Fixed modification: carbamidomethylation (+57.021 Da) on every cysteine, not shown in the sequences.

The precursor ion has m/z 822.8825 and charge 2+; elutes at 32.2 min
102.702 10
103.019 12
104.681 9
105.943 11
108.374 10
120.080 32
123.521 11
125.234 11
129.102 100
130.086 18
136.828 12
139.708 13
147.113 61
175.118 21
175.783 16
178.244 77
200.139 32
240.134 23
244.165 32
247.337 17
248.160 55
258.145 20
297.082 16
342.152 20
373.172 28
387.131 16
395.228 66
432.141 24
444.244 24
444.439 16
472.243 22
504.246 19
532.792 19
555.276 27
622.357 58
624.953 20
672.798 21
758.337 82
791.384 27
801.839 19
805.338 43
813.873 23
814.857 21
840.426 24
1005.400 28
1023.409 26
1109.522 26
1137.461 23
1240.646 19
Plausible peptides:
* KEDVM[Oxidation]ADW[Dioxidation]NIFTK [0.90]
Mods: oxidation on M5 and dioxidation on W8; Theoretical neutral mass: 1643.7501 Da; Error: +0.2 ppm; Explained intensity: 54%; Backbone bonds with an ion: 9 of 12; Order taken from the database: K1-E2, M5-D7
Marked peaks: 120.080: imm(F); 129.102: y1-H2O; 130.086: y1-NH3; 147.113: y1; 240.134: b2-H2O; 248.160: y2; 258.145: b2; 373.172: b3; 395.228: y3; 444.244: a4; 472.243: b4; 555.276: b5-CH4SO; 622.357: y5; 805.338: b7; 813.873: prec-H2O++; 840.426: y6; 1005.400: b8-H2O; 1023.409: b8; 1109.522: y9-CH4SO; 1137.461: b9

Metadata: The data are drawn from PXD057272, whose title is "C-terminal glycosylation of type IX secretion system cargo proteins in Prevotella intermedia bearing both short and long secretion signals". Sample: Prevotella intermedia ATCC 25611 = DSM 20706. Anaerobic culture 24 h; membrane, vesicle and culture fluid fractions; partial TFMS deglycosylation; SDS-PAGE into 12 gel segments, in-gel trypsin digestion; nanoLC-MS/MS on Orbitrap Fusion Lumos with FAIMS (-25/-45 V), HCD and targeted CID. Protein digestion was performed with trypsin. Run on Orbitrap Fusion Lumos.